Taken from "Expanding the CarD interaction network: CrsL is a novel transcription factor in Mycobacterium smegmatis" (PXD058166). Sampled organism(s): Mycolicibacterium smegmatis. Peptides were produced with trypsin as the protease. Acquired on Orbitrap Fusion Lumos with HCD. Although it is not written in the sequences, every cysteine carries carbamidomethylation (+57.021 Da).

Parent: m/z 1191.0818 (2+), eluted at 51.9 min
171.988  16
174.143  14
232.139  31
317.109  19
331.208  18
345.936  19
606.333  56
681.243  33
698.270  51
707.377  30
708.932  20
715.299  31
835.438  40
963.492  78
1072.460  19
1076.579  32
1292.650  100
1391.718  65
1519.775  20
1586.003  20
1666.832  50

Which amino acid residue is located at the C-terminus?
It is arginine (R).

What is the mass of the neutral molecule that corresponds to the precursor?
The m/z less the proton mass (1.00728), all multiplied by 2, is 2380.149 Da.

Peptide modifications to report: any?
Modifications to report: none.

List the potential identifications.
ANNSDNVFQVSEIQQTGAFVGR, almost certain

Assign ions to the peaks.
[(1292.650, "y12"), (963.492, "y9"), (1391.718, "y13"), (606.333, "y6"), (698.270, "b7-NH3"), (1666.832, "y15"), (835.438, "y8"), (1076.579, "y10"), (232.139, "y2"), (715.299, "b7"), (707.377, "y7"), (1519.775, "y14"), (1072.460, "b10-NH3"), (317.109, "int(NSD)"), (331.208, "y3")]

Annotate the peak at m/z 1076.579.
mz=1076.579; ion=y10; description=the last 10 residues (IQQTGAFVGR), charge 1+